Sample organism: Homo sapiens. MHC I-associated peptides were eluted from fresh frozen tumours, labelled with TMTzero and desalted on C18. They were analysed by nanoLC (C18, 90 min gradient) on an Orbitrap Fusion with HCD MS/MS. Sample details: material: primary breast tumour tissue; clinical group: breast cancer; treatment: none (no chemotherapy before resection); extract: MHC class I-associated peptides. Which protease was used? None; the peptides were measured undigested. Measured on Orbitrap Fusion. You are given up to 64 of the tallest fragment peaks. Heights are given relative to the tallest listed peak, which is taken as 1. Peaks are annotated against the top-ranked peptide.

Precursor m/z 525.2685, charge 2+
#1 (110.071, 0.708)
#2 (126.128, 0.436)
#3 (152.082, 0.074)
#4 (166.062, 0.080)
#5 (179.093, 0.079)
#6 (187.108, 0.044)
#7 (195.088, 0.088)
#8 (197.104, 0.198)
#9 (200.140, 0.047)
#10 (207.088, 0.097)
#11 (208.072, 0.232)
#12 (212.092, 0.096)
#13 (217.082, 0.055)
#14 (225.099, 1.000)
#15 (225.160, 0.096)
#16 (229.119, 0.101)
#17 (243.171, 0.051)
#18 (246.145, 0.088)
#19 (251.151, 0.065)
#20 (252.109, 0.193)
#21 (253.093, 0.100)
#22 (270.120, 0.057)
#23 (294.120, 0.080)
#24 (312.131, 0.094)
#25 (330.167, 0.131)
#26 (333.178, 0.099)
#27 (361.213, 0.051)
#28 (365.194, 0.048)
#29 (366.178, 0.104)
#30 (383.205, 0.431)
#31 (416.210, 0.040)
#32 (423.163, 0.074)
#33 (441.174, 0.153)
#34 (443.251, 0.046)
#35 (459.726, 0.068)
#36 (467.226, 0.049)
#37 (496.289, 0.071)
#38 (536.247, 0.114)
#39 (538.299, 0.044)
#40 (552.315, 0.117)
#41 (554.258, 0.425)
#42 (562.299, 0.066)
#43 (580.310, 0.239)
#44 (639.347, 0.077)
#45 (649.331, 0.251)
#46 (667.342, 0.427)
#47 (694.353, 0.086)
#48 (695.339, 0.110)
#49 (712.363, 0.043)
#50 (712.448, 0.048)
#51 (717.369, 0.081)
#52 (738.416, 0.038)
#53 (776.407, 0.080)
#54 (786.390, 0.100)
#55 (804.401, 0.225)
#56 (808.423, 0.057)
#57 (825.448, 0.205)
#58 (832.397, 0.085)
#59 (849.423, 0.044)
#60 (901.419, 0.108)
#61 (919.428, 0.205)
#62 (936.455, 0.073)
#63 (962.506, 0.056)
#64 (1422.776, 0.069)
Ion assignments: y2 +NL (246.145); y3 +H (383.205); y4 +I (496.289); y6 +EL (738.416); y7 +S (825.448); y8 +H (962.506); b2 +SH (225.099); b3 +S (312.131); b4 +E (441.174); b5 +L (554.258); b6 +I (667.342); b7 +H (804.401); b8^2 +N (459.726); y2-17 (229.119); y3-18 (365.194); y3-17 (366.178); y7-17 (808.423); b2-18 (207.088); b3-18 (294.120); b4-18 (423.163); b5-18 (536.247); b6-18 (649.331); b7-18 (786.390); b8-17 (901.419); a2 (197.104); a6 (639.347); a7 (776.407); internal SE (217.082); internal IH (251.151); internal HN (252.109); internal SEL (330.167); internal SELI (443.251); internal HSEL (467.226); immonium H (110.071)
Likeliest peptide: SHSELIHNL
Confidence: 99%
Modified residues: none
Elemental formula: C45H72N14O15
Calculated mass: 1048.5302 Da
Precursor error: -7.3 ppm
Backbone bonds with an ion: 8 of 8
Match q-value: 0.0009
Protein match: Protein-L-isoaspartate(D-aspartate) O-methyltransferase (PCMT1, P22061)
Residues: 9-17